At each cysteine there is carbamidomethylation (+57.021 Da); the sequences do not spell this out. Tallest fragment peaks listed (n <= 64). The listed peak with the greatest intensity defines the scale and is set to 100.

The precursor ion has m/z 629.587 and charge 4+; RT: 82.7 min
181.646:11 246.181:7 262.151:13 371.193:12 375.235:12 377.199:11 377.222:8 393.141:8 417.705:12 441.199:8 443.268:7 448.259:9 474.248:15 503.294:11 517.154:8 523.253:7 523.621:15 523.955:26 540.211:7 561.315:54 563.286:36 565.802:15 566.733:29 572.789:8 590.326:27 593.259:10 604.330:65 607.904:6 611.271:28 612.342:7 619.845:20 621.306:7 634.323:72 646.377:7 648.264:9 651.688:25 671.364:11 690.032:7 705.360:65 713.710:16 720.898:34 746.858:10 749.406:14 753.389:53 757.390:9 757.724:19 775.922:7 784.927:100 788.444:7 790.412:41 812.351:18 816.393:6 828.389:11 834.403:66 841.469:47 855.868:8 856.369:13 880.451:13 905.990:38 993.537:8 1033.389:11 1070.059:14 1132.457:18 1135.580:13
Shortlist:
1. MNNALGLVETKGLVGAIEAADAMVK (90%)
Formula: C108H187N29O35S2
Monoisotopic mass: 2514.3186 Da
Cleavages seen: 11 of 24
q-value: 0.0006
Neutral mass: 2514.319 Da
Assigned peaks: 246.181 y2, 377.222 y3, 448.259 y4, 563.286 y5, 634.323 y6, 705.360 y7, 834.403 y8, 417.705 y8++, 474.248 y9++, 671.364 b13++, 720.898 b14++, 749.406 b15++, 784.927 b16++, 841.469 b17++, 905.990 b18++, 1070.059 b22++, 1135.580 b23++, 816.393 y8-H2O, 775.922 b16-H2O++, 371.193 internal GAIE

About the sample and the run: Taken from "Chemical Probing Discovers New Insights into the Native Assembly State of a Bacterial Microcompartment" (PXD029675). The analysed material came from Salmonella enterica subsp. enterica serovar Typhimurium str. LT2. Sample details: strain: LT2; treatment: DSSO cross-linker. Enzyme used for proteolysis: trypsin. The spectra come from Orbitrap Fusion Lumos, and fragmentation was by CID.